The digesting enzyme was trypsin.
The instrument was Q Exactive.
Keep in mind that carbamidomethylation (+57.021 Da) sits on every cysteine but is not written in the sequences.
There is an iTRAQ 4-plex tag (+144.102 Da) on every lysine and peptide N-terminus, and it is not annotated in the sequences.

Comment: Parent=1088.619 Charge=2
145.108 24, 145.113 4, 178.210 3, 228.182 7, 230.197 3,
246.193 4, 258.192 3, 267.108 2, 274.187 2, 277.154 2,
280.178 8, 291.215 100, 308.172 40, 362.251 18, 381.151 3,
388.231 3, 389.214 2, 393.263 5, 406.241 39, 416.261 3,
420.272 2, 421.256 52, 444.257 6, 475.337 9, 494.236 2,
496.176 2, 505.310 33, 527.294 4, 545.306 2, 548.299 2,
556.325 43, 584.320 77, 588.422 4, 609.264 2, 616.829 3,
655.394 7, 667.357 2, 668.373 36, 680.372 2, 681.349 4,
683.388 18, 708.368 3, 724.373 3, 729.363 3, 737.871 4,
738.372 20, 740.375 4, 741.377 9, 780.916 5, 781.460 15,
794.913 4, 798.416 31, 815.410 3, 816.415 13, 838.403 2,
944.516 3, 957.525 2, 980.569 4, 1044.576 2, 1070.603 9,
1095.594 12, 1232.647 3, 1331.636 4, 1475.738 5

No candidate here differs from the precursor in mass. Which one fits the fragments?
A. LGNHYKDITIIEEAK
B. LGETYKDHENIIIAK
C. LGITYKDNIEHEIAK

Answer: B
The number of matched b and y ions is 3 for A, 17 for B and 4 for C.

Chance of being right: 0.99
Annotated peaks:
  291.215 y1
  362.251 y2
  475.337 y3
  588.422 y4
  258.192 b1
  444.257 b3
  545.306 b4
  708.368 b5
  980.569 b6
  1095.594 b7
  548.299 b7++
  1232.647 b8
  616.829 b8++
  681.349 b9++
  1475.738 b10
  738.372 b10++
  794.913 b11++
  274.187 y1-NH3
  527.294 b4-H2O
  729.363 b10-H2O++
  230.197 a1
  416.261 a3
  680.372 a5
  381.151 int. HEN
  494.236 int. HENI
  496.176 int. DHEN
  145.108 tag ion